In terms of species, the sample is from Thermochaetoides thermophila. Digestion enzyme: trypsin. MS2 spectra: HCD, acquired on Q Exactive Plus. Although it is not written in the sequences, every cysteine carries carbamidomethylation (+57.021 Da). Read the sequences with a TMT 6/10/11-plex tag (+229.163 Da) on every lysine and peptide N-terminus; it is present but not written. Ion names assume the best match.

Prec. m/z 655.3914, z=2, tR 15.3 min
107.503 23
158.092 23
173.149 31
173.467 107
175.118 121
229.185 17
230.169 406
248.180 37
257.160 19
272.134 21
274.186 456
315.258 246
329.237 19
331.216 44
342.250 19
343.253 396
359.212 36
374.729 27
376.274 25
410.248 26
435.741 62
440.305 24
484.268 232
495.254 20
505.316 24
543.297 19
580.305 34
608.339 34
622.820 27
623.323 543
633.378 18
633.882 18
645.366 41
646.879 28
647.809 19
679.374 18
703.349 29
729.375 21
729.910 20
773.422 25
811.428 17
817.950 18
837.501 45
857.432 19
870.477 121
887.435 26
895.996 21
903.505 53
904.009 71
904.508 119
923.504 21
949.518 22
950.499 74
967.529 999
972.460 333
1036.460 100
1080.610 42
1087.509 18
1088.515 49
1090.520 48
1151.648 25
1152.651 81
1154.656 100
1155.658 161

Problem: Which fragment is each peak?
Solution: y1 = 175.118 | y6 = 645.366 | y7 = 773.422 | y8 = 870.477 | y8²⁺ = 435.741 | y9 = 967.529 | y9²⁺ = 484.268 | b1 = 343.253 | b2 = 440.305 | b6 = 837.501 | y1-NH3 = 158.092 | y2-NH3 = 272.134 | y9-H2O = 949.518 | y9-NH3 = 950.499 | a1 = 315.258 | prec-NH3²⁺ = 646.879 | int PPQTA = 495.254 | int PPQTAI = 608.339 | whole tag = 230.169

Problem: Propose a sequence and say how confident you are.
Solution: LPPQTAIANR, very high

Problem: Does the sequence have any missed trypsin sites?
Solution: Zero missed sites.